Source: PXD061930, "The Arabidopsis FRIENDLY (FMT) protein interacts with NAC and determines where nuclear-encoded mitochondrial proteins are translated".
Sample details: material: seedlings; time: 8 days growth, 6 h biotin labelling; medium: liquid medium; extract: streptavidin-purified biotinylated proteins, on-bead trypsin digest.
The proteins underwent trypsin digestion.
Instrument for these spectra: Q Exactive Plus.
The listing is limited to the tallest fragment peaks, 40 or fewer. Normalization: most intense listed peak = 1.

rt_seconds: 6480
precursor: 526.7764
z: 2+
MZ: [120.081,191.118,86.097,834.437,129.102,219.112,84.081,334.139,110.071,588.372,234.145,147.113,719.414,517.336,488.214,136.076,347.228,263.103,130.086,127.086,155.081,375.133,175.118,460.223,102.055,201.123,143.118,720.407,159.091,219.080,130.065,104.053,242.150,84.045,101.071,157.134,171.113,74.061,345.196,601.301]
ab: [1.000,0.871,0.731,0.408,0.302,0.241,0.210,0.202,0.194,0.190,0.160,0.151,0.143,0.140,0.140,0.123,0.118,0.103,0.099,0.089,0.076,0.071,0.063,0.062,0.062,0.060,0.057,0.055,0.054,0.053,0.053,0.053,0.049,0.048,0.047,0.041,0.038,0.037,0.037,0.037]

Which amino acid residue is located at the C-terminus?
K = lysine.

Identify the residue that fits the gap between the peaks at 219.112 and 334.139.
The gap comes to 115.027. The residue that fits is aspartate (D), residue mass 115.027.

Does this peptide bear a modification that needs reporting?
The answer is no.

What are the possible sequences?
AFDMAGLISK (0.99)

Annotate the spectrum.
{"147.113": "y1", "234.145": "y2", "347.228": "y3", "517.336": "y5", "588.372": "y6", "719.414": "y7", "834.437": "y8", "219.112": "b2", "334.139": "b3", "129.102": "y1-H2O", "130.086": "y1-NH3", "191.118": "a2", "143.118": "internal-GL-CO", "171.113": "internal-GL", "201.123": "internal-IS", "242.150": "internal-AGL", "263.103": "internal-FD", "375.133": "internal-DMAG", "84.081": "K-NH3 immonium", "86.097": "L/I immonium", "104.053": "M immonium", "120.081": "F immonium"}

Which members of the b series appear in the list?
b2 and b3.